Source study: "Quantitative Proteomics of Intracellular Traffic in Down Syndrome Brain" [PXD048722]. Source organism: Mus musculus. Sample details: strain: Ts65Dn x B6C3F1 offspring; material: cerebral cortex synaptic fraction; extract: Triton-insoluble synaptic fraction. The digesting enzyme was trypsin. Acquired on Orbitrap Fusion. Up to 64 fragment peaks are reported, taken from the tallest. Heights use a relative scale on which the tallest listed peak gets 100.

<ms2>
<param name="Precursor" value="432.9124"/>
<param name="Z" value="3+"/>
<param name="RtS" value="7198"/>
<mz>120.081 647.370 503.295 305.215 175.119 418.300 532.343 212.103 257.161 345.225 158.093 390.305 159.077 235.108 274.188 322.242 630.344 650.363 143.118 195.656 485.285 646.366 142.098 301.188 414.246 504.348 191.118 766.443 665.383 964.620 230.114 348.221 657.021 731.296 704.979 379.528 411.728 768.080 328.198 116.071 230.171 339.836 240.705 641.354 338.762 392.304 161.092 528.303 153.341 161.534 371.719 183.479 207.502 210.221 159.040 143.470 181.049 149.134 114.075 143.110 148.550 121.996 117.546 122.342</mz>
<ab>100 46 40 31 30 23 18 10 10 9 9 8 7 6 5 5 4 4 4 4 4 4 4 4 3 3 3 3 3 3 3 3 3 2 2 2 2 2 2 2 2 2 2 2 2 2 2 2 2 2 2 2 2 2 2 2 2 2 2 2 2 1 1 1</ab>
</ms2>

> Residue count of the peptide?
Length: 9 residues.

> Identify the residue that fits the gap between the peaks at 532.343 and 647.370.
The gap equals 115.027 and corresponds to aspartate (D), which has a residue mass of 115.027.

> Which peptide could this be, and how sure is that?
* [+304.2071]-LNDFASAVR [99%]

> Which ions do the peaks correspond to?
Imm-F	120.081
y1-NH3	158.093
internal AS	159.077
y1	175.119
internal ASA-H2O	212.103
internal ASA	230.114
y2-NH3	257.161
y2	274.188
cleaved tag	305.215
y3-NH3	328.198
y3	345.225
a1	390.305
y4-H2O	414.246
b1	418.300
y5-H2O	485.285
y5	503.295
a2	504.348
b2	532.343
b3-NH3	630.344
b3	647.370
y6	650.363